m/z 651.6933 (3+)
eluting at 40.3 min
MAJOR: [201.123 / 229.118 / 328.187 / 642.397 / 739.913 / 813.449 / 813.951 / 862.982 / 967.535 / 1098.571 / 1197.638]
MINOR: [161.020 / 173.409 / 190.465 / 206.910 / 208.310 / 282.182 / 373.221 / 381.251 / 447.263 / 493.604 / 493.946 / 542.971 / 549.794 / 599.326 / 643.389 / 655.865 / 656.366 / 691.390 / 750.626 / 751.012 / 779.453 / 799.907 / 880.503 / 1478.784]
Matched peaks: y6 (642.397), y7 +H (779.453), y8 +T (880.503), y9 +S (967.535), y10 +M (1098.571), y10++ (549.794), y11 +V (1197.638), y11++ (599.326), y12++ +I (655.865), y13++ +A (691.390), y14++ +P (739.913), y15++ +F (813.449), y16++ +V (862.982), b2 +VE (229.118), b3 +V (328.187), a2 (201.123), int. PAI (282.182), int. PAIV (381.251), y12++ 13C (656.366), y15++ 13C (813.951)
Suggested sequence: VEVFPAIVMSTHPLASVR [99%]
Modified residues: none; Share of listed intensity explained: 83%; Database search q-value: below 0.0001; Source protein: Homoserine dehydrogenase (hom, A0A0D8FWB7); Organism: Ferrimicrobium acidiphilum; Observed mass: 1952.058 Da; Order not shown by the fragments: V1-E2, P13-R18

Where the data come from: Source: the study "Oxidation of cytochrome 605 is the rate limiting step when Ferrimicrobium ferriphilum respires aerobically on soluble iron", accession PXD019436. Source species: Ferrimicrobium acidiphilum DSM 19497. Conditions of this sample: strain: DSM 19497; material: cells. Digestion protease: trypsin. Note that the data were acquired on Orbitrap Fusion with HCD fragmentation.